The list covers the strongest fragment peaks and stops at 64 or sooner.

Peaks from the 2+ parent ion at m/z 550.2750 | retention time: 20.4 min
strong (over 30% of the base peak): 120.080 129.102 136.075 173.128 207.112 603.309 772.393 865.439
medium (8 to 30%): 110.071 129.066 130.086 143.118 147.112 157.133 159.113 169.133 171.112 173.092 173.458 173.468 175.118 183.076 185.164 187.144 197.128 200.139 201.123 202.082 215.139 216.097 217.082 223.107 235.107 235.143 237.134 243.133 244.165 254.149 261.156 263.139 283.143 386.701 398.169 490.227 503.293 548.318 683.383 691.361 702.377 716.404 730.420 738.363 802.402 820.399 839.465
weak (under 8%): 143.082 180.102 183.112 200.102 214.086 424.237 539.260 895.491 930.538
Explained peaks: 147.112 is y(1) +K; 261.156 is y(2) +N; 490.227 is y(4) +ND; 603.309 is y(5) +I; 702.377 is y(6) +V; 865.439 is y(7) +Y; 235.107 is b(2) +AY; 398.169 is b(3) +Y; 129.102 is y(1)-H2O; 130.086 is y(1)-NH3; 207.112 is a(2); 136.075 is immonium Y
ID: AYYVINDNK
Match confidence: very strong
Alternatives: none
PTMs: none
Molecular formula: C50H74N12O16
Calculated monoisotopic mass: 1098.5346 Da
Backbone bonds with an ion: 6 of 8
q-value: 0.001
Precursor neutral mass: 1098.535 Da
Residues the ladder does not order: A1-Y2, N6-D7

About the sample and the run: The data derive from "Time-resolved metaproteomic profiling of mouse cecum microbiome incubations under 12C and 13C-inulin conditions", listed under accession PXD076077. Proteins were cut into peptides with trypsin. MS2 spectra: HCD, acquired on Orbitrap Fusion.